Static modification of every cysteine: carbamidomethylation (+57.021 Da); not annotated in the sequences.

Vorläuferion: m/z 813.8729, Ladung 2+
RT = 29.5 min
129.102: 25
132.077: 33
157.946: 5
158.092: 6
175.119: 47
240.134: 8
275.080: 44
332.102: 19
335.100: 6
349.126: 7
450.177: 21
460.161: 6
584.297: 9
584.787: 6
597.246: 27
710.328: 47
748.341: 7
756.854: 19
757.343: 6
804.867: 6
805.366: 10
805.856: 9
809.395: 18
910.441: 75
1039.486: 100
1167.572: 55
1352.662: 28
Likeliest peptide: NCGQKETVIFCDR [firm, 99%]
Mods: only the fixed ones
Theoretical neutral mass: 1625.7290 Da
Precursor error: +1.4 ppm
Share of listed intensity explained: 84%
Bonds covered: 11 of 12
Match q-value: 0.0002
Fragment ions:
158.092: y1-NH3+
175.119: y1+
275.080: b2+
332.102: b3+
450.177: y3+
460.161: b4+
584.297: y9++
597.246: y4+
710.328: y5+
748.341: y12-NH3++
756.854: y12++
804.867: parent-H2O++
805.366: parent-NH3++
809.395: y6+
910.441: y7+
1039.486: y8+
1167.572: y9+
1352.662: y11+

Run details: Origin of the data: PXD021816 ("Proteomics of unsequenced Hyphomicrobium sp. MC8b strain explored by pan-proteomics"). The biological material was derived from Hyphomicrobium sp. MC8b. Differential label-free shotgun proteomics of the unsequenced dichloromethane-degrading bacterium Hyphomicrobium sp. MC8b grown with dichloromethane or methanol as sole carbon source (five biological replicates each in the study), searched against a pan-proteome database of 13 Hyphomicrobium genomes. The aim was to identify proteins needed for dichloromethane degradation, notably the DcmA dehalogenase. Conditions of this sample: strain: MC8b; material: cells; medium: mineral minimal medium; time: exponential phase; genome: PRJEB40967. The protease here was trypsin. Mass spectrometer used: Q Exactive HF.